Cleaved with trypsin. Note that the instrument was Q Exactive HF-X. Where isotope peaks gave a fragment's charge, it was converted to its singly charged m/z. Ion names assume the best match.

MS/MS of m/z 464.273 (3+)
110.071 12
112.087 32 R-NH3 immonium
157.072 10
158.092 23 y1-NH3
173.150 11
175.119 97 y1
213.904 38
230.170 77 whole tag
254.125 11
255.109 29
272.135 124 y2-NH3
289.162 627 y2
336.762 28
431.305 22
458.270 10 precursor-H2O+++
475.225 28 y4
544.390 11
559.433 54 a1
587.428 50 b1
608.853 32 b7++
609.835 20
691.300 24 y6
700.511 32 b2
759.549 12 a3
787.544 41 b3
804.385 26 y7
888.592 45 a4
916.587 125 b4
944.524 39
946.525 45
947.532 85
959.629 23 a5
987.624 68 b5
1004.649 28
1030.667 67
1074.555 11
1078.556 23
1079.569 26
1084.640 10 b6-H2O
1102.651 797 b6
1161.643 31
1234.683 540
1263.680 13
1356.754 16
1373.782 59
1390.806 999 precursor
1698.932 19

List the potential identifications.
[TMT6plex]-K[TMT6plex]LSEADNR [99%]